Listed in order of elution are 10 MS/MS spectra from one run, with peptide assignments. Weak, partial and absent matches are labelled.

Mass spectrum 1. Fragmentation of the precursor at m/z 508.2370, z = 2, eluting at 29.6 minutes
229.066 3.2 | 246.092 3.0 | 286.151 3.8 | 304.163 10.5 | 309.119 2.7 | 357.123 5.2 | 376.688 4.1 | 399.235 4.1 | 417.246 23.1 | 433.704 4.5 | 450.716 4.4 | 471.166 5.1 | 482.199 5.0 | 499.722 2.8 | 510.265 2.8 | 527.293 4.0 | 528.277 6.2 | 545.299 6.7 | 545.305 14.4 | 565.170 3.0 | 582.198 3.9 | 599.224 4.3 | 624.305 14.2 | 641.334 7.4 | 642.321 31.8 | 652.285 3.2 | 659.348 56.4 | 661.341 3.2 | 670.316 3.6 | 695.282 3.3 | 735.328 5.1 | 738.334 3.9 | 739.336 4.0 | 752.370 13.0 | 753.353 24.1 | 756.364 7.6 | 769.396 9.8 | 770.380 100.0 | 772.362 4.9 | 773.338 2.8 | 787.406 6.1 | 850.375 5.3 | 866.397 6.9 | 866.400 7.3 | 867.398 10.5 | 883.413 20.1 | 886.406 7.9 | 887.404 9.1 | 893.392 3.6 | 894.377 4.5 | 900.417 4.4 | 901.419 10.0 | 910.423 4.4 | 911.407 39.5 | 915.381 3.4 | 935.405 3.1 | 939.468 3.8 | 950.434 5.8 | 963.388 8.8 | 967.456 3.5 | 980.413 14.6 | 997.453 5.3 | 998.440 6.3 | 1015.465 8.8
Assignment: NMQ[Ammonia-loss]NQLER
Match probability: 75%
Runners-up: anything else (25%)
Identified fragments: 770.380 y6, 659.348 y5, 642.321 y5-NH3, 753.353 y6-NH3, 417.246 y3, 883.413 y7-H2O, 545.305 y4, 752.370 y6-H2O, 304.163 y2, 901.419 y7, 1015.465 parent, 641.334 y5-H2O, 528.277 y4-NH3, 357.123 b3, 471.166 b4, 599.224 b5, 399.235 y3-H2O, 376.688 y6-H2O^2, 527.293 y4-H2O, 582.198 b5-NH3, 286.151 y2-H2O, 695.282 b6-NH3, 229.066 b2-NH3, 246.092 b2, 499.722 parent-NH3^2

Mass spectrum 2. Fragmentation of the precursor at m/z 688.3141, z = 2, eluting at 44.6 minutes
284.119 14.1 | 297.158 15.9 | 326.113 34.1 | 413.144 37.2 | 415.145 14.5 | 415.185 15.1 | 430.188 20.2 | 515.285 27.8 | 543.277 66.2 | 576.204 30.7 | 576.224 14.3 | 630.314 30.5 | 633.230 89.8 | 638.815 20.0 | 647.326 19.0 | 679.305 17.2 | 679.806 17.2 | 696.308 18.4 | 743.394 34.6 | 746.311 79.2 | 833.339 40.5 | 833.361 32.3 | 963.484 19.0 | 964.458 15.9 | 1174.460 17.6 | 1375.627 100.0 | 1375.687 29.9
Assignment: GKEDLSLGYSC[Trioxidation]R
Match probability: 85%
Runners-up: anything else (15%)
PTMs: trioxidation on C11
Share of listed intensity explained: 64%
Bond coverage: 7 of 11
Identified fragments: 633.230 y5, 746.311 y6, 543.277 b5, 833.339 y7, 413.144 y3, 743.394 b7, 326.113 y2, 576.204 y4, 630.314 b6, 515.285 a5, 430.188 b4, 963.484 b9, 679.305 parent-H2O^2, 679.806 parent-NH3^2, 297.158 b3-H2O

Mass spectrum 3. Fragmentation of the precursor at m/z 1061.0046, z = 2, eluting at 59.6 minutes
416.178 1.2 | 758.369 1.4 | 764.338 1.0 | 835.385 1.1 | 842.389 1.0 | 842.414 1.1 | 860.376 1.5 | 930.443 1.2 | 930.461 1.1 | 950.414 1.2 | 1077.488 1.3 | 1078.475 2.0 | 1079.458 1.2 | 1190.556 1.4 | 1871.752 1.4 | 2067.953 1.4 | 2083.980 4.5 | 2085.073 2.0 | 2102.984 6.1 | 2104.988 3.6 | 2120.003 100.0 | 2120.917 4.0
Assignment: QTADQLTTAIQDAQN[Deamidated]DSATK
Match probability: 70%
Runners-up: QTADQLTTAIQDAQ[Deamidated]NDSATK (15%)
Identified fragments for the first candidate: 1078.475 y10, 758.369 b7, 950.414 y9, 416.178 b4, 835.385 y8, 930.461 b9, 764.338 y7, 842.389 b8-NH3

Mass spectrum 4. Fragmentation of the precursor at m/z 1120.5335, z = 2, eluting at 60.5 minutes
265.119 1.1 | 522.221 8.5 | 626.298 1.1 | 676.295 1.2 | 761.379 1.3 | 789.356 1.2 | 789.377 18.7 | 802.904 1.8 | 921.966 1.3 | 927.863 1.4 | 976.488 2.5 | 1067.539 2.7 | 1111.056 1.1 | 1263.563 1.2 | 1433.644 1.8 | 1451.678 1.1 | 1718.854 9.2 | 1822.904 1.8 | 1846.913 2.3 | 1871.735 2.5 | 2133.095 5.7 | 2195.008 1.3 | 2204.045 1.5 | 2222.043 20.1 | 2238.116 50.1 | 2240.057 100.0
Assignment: YTEQPGIW[Oxidation]NGTPYEVVQDK
Match probability: 35%
Runners-up: anything else (65%)
Identified fragments: 2240.057 parent, 789.377 b7, 1718.854 y15, 522.221 b4, 1846.913 y16, 1263.563 b11, 676.295 b6, 265.119 b2, 1451.678 y12

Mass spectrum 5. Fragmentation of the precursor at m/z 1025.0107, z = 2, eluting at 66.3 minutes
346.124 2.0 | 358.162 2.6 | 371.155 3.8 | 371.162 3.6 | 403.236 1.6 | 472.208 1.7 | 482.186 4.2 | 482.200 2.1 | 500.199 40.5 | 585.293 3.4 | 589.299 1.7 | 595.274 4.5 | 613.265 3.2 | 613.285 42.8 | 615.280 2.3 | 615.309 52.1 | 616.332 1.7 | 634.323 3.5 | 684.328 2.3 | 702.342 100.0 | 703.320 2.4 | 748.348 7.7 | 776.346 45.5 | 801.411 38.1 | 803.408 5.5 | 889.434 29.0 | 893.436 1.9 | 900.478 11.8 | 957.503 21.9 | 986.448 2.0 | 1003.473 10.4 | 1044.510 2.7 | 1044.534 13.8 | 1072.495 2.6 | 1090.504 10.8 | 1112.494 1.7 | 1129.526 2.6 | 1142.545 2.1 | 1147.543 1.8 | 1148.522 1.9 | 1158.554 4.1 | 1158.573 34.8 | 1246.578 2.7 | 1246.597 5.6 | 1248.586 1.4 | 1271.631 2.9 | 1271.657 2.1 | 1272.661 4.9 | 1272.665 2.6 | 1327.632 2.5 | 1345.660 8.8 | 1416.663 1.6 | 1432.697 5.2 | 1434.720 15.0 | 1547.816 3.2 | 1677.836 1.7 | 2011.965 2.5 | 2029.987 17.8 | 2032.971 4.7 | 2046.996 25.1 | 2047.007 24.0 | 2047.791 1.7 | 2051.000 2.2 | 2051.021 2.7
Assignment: no confident match

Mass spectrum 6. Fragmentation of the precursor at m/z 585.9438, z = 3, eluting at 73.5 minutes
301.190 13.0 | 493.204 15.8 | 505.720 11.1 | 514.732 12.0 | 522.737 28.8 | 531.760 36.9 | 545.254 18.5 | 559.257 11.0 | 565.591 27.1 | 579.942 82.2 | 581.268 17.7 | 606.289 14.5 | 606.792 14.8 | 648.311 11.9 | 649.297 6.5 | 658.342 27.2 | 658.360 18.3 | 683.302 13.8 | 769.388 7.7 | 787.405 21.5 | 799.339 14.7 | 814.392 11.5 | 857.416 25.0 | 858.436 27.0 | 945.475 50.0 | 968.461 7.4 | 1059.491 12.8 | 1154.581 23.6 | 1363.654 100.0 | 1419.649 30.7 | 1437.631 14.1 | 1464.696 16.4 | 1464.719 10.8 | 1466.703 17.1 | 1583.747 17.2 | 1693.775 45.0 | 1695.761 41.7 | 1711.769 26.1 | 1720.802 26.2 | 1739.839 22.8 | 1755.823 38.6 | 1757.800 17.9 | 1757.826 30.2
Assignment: QYTPGFPGDLIEDGPK with a sodium ion in place of a proton (+21.982 Da) (unlocalised)
Match probability: 40%
Runners-up: anything else (60%)
Identified fragments: 1363.654 y13, 579.942 parent-H2O^3, 1755.823 parent, 531.760 y10^2, 658.342 y6, 545.254 y5, 1464.696 y14, 1437.631 b13-H2O, 301.190 y3, 814.392 y15^2

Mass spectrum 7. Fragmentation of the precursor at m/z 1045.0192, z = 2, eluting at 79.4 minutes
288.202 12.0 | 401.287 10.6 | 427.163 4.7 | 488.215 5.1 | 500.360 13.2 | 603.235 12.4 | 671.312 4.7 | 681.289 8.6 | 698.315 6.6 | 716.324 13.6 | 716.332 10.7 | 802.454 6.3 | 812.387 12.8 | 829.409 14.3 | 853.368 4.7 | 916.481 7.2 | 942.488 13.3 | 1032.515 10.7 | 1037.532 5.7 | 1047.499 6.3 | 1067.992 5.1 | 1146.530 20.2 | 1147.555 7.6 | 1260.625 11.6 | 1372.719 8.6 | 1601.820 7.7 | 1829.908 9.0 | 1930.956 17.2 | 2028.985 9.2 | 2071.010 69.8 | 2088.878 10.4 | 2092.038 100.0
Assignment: TGTNNDILLDDN[Deamidated]GNMVILR
Match probability: 95%
Runners-up: none in contention
PTMs: deamidation on N12
Share of listed intensity explained: 40%
Bond coverage: 12 of 18
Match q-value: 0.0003
Identified fragments: 1930.956 y17, 829.409 b8, 716.324 b7, 942.488 b9, 500.360 y4, 812.387 b8-NH3, 603.235 b6, 288.202 y2, 1260.625 y11, 1032.515 y9, 401.287 y3, 1829.908 y16, 1601.820 y14, 1147.555 y10, 698.315 b7-H2O, 802.454 y7, 488.215 b5

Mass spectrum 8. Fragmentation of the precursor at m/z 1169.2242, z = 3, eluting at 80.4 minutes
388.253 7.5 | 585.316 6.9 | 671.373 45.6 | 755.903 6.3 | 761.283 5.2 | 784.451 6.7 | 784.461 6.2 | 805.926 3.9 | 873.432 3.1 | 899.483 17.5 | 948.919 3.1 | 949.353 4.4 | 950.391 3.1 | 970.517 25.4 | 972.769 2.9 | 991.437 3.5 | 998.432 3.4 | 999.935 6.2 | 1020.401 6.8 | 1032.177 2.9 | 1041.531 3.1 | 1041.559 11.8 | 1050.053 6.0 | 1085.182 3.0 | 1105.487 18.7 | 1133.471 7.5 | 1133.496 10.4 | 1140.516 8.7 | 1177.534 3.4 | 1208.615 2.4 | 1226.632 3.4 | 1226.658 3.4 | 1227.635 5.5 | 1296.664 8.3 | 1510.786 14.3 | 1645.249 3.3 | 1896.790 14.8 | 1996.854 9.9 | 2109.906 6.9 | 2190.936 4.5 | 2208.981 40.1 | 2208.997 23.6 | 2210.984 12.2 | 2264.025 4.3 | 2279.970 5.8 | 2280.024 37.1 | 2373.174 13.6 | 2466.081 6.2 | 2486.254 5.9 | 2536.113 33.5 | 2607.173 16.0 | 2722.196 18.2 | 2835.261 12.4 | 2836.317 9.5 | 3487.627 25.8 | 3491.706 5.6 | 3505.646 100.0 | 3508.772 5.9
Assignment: SADPQDM[Oxidation]STALGW[Dioxidation]STSNVVNVAGQAADLPDAAVAK
Match probability: 35%
Runners-up: anything else (65%)
Identified fragments: 3505.646 parent, 671.373 y7, 2208.981 b21, 2280.024 b22, 2536.113 b25, 970.517 y10, 1105.487 a11, 2722.196 b27, 899.483 y9, 2607.173 b26, 1896.790 b18, 1510.786 y16, 2373.174 y24, 2835.261 b28, 1041.559 y11, 1133.471 b11, 388.253 y4, 2109.906 b20, 585.316 y12^2, 1020.401 b10, 755.903 y16^2, 784.461 y8, 2486.254 y25, 761.283 b7, 2190.936 b21-H2O, 949.353 b9, 1226.632 y13, 1208.615 y13-H2O

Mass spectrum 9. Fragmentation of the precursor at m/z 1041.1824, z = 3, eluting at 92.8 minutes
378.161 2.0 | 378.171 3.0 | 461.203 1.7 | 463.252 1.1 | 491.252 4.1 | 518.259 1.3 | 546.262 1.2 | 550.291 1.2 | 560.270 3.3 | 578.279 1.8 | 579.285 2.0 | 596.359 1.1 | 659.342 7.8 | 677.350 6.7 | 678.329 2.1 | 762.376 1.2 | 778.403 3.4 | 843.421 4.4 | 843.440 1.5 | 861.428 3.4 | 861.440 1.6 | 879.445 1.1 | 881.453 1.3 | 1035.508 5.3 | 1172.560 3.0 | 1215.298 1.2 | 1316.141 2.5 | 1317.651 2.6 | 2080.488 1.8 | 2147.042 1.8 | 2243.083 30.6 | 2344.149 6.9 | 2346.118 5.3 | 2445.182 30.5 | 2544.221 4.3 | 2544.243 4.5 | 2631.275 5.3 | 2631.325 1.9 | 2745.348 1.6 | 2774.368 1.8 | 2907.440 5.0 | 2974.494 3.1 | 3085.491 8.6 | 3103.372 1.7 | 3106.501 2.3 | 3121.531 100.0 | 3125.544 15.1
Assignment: VDYLSVTTPYGISVSDWIEQTYPK[Carbamidomethyl]M[Oxidation]R
Match probability: 30%
Runners-up: anything else (70%)
Identified fragments: 3121.531 parent, 2243.083 y18, 2445.182 y20, 659.342 b6-H2O, 2344.149 y19, 677.350 b6, 1035.508 parent-NH3^3, 2631.275 y22, 2907.440 y24, 2544.243 y21, 491.252 b4, 778.403 b7, 560.270 b5-H2O, 1172.560 y19^2, 1316.141 y22^2, 378.161 b3, 578.279 b5, 861.440 b8-H2O, 518.259 int PYGIS, 550.291 a5, 463.252 a4, 879.445 b8

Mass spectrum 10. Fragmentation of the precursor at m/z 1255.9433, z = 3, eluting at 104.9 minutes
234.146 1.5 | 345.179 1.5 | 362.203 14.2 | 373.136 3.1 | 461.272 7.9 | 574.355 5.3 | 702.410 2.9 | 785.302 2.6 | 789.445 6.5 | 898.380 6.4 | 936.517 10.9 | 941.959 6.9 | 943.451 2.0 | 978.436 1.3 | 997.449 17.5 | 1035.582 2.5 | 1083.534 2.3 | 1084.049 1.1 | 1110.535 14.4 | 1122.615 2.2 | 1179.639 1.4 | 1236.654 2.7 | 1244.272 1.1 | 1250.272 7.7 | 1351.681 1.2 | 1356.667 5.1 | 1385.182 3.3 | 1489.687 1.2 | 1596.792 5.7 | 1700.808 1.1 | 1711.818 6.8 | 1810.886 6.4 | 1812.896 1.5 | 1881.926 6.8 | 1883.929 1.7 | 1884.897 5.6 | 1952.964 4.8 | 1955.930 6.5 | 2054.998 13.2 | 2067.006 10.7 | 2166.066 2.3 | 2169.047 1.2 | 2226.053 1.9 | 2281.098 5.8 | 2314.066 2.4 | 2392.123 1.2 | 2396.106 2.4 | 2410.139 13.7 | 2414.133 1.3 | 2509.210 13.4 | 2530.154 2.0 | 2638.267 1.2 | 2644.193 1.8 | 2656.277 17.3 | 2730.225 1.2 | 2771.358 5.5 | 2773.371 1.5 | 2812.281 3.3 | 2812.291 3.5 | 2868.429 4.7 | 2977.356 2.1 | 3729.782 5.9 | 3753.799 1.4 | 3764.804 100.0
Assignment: N[Deamidated]QEPEDALVLFVEDVNAAVDGSTDGGSVFSQLVQSK
Match probability: 90%
Runners-up: NQ[Deamidated]EPEDALVLFVEDVNAAVDGSTDGGSVFSQLVQSK (5%)
PTMs: deamidation on N1
Share of listed intensity explained: 64%
Bond coverage: 28 of 35
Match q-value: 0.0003
Identified fragments for the first candidate: 997.449 b9, 2656.277 y26, 1110.535 b10, 362.203 y3, 2410.139 y24, 2509.210 y25, 2054.998 b19, 936.517 y8, 2067.006 y21, 461.272 y4, 1250.272 parent-NH3^3, 1881.926 y19, 1711.818 y17, 789.445 y7, 1955.930 b18, 1810.886 y18, 898.380 b8, 2281.098 y23, 1596.792 y16, 1884.897 b17, 574.355 y5, 1356.667 b12, 1952.964 y20, 2868.429 y28, 2812.281 b28-H2O, 1385.182 y27^2, 373.136 b3, 702.410 y6, 1236.654 y12, 785.302 b7, 1035.582 y9, 2314.066 b22, 2166.066 y22, 1083.534 y22^2, 1122.615 y10, 2977.356 b29, 2530.154 b24, 2644.193 b26, 234.146 y2, 345.179 y3-NH3, 1179.639 y11, 1351.681 y13, 2392.123 y24-H2O, 2638.267 y26-H2O

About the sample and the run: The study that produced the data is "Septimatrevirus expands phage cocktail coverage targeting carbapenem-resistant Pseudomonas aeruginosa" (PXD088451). Digest: trypsin. The mass spectrometer was timsTOF HT.